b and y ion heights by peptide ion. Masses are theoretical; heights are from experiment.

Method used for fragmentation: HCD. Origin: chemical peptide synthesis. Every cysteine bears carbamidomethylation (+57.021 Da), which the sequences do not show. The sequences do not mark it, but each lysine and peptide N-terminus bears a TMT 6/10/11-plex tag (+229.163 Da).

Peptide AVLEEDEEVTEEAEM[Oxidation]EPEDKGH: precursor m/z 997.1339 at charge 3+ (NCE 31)
- 1673.796 | 10.0 [b13],
- 1417.662 | 10.0 [b21 2+],
- 1344.673 | 10.0 [b10],
- 1243.625 | 55.0 [b9],
- 1187.556 | 10.0 [y8],
- 1144.557 | 45.0 [b8],
- 1040.521 | 15.0 [y7],
- 1015.515 | 15.0 [b7],
- 911.478 | 100.0 [y6],
- 886.472 | 15.0 [b6],
- 694.322 | 25.0 [y10 2+],
- 642.402 | 10.0 [b4],
- 594.282 | 25.0 [y8 2+],
- 570.356 | 10.0 [y3],
- 456.243 | 60.0 [y6 2+],
- 400.276 | 10.0 [b2]

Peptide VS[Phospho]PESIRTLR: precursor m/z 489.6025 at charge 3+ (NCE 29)
- 722.332 | 3.0 [b4],
- 646.844 | 2.0 [b9 2+],
- 496.237 | 10.0 [b2],
- 486.285 | 100.0 [y8 2+],
- 389.251 | 2.0 [y3],
- 373.238 | 23.0 [y6 2+],
- 329.722 | 2.0 [y5 2+],
- 329.239 | 2.0 [b1],
- 175.119 | 6.0 [y1]

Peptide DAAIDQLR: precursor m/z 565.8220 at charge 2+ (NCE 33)
- 956.525 | 11.0 [b7],
- 843.441 | 27.0 [b6],
- 786.447 | 25.0 [y7],
- 715.382 | 91.0 [b5],
- 644.373 | 4.0 [y5],
- 600.355 | 30.0 [b4],
- 531.289 | 4.0 [y4],
- 487.271 | 29.0 [b3],
- 416.262 | 100.0 [y3],
- 345.197 | 28.0 [b1],
- 288.203 | 4.0 [y2],
- 175.119 | 43.0 [y1]

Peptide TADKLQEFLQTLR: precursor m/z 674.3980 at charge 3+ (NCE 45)
- 1244.725 | 1.0 [b7],
- 1147.647 | 7.0 [y9],
- 1115.682 | 1.0 [b6],
- 1034.563 | 10.0 [y8],
- 987.624 | 1.0 [b5],
- 924.038 | 2.0 [b12 2+],
- 906.504 | 9.0 [y7],
- 874.540 | 2.0 [b4],
- 845.988 | 2.0 [y12 2+],
- 816.972 | 2.0 [b10 2+],
- 810.470 | 1.0 [y11 2+],
- 777.462 | 18.0 [y6],
- 752.942 | 13.0 [b9 2+],
- 696.400 | 26.0 [b8 2+],
- 630.393 | 10.0 [y5],
- 622.866 | 71.0 [b7 2+],
- 558.345 | 41.0 [b6 2+],
- 517.282 | 71.0 [b3],
- 494.316 | 28.0 [b5 2+],
- 437.774 | 37.0 [b4 2+],
- 402.255 | 17.0 [b2],
- 389.251 | 11.0 [y3],
- 331.218 | 30.0 [b1],
- 288.203 | 17.0 [y2],
- 175.119 | 100.0 [y1]

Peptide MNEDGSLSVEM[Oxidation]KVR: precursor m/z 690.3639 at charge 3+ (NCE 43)
- 1291.604 | 6.0 [b10],
- 1162.561 | 5.0 [b9],
- 1063.493 | 14.0 [b8],
- 976.461 | 16.0 [b7],
- 863.377 | 65.0 [b6],
- 776.345 | 44.0 [b5],
- 719.323 | 79.0 [b4],
- 631.445 | 10.0 [y3],
- 604.296 | 41.0 [b3],
- 475.254 | 39.0 [b2],
- 389.744 | 4.0 [y4 2+],
- 361.211 | 63.0 [b1],
- 316.226 | 23.0 [y3 2+],
- 274.187 | 18.0 [y2],
- 175.119 | 100.0 [y1]

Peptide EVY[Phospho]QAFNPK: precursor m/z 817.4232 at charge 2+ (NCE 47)
- 900.407 | 6.0 [b5],
- 829.369 | 16.0 [b4],
- 734.440 | 2.0 [y4],
- 701.311 | 17.0 [b3],
- 587.371 | 4.0 [y3],
- 473.328 | 70.0 [y2],
- 458.281 | 45.0 [b2],
- 376.276 | 33.0 [y1],
- 359.213 | 100.0 [b1]

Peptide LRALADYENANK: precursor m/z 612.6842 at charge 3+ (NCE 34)
- 1161.646 | 3.0 [b8],
- 1032.604 | 1.0 [b7],
- 967.505 | 10.0 [y6],
- 869.541 | 6.0 [b6],
- 804.441 | 6.0 [y5],
- 754.514 | 1.0 [b5],
- 730.888 | 2.0 [b11 2+],
- 675.399 | 16.0 [y4],
- 673.867 | 7.0 [b10 2+],
- 638.348 | 25.0 [b9 2+],
- 581.327 | 33.0 [b8 2+],
- 561.356 | 23.0 [y3],
- 516.806 | 10.0 [b7 2+],
- 490.319 | 26.0 [y2],
- 435.274 | 100.0 [b6 2+],
- 377.760 | 2.0 [b5 2+],
- 376.276 | 13.0 [y1],
- 342.242 | 1.0 [b4 2+],
- 285.700 | 1.0 [b3 2+],
- 250.181 | 3.0 [b2 2+]

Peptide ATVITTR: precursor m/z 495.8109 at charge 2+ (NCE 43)
- 715.455 | 9.0 [b5],
- 690.414 | 10.0 [y6],
- 614.407 | 33.0 [b4],
- 589.367 | 6.0 [y5],
- 501.323 | 100.0 [b3],
- 490.298 | 8.0 [y4],
- 402.255 | 59.0 [b2],
- 377.214 | 9.0 [y3],
- 301.207 | 27.0 [b1],
- 276.167 | 12.0 [y2],
- 175.119 | 87.0 [y1]

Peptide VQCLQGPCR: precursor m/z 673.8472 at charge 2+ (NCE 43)
- 1018.456 | 21.0 [y8],
- 915.492 | 18.0 [b6],
- 890.397 | 15.0 [y7],
- 858.471 | 27.0 [b5],
- 730.412 | 39.0 [b4],
- 617.328 | 97.0 [b3],
- 489.224 | 54.0 [y4],
- 457.297 | 86.0 [b2],
- 432.202 | 26.0 [y3],
- 335.150 | 9.0 [y2],
- 329.239 | 100.0 [b1],
- 175.119 | 97.0 [y1]

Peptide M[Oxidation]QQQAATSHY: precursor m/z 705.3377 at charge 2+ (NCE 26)
- 1091.535 | 100.0 [b8],
- 1033.470 | 9.0 [y9],
- 1004.503 | 55.0 [b7],
- 903.456 | 41.0 [b6],
- 832.418 | 20.0 [b5],
- 777.353 | 5.0 [y7],
- 761.381 | 16.0 [b4],
- 649.294 | 10.0 [y6],
- 633.323 | 7.0 [b3],
- 614.801 | 92.0 [b9 2+],
- 578.257 | 17.0 [y5],
- 507.220 | 29.0 [y4],
- 505.264 | 7.0 [b2],
- 406.172 | 36.0 [y3],
- 377.206 | 5.0 [b1],
- 319.140 | 77.0 [y2]